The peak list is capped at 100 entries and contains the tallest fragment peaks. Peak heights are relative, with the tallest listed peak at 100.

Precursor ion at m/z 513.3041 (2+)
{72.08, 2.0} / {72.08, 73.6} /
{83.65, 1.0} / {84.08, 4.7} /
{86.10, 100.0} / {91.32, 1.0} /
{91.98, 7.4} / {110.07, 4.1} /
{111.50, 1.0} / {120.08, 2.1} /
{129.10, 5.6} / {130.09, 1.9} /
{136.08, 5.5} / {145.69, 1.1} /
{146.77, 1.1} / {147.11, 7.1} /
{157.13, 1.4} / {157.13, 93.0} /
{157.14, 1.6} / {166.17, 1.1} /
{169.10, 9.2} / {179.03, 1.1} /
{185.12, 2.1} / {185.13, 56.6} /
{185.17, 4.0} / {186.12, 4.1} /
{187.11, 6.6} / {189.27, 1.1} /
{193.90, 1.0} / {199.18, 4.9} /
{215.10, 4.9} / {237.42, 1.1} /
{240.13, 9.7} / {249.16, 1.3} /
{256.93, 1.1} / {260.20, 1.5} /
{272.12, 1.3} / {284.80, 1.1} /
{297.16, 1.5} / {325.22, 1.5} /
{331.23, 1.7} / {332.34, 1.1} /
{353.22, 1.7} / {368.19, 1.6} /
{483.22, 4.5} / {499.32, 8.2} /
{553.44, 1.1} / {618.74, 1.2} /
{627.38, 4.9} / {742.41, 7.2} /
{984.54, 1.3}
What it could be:
- ALVDGAPAAIK (confidence 99%)
Modified residues: none
Calculated mass: 1024.5917 Da
Share of listed intensity explained: 86%
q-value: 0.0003
Source protein: Large ribosomal subunit protein bL12 (rplL, A0A191W0Z4)
Location: 86-96
Organism: Vibrio anguillarum
Measured neutral mass: 1024.594 Da
Residues whose order the peaks leave open: A1-L2, G5-A6, P7-A8
Ion assignments:
y1	147.11
y2	260.20
y3	331.23
y5	499.32
y7	627.38
y8	742.41
b2	185.13
y1-18	129.10
y1-17	130.09
a2	157.13
int AP	169.10
int VD-28	187.11
int VD	215.10
int APA	240.13
int VDG	272.12
int GAPA	297.16
int PAAI	353.22
imm V	72.08
imm K-17	84.08
imm L/I	86.10

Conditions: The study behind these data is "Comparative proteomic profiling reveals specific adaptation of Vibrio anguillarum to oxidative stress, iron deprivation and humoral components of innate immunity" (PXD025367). Sampled organism(s): Vibrio anguillarum. Digestion: trypsin. The fragmentation method was HCD, and the measurements were made on Q Exactive.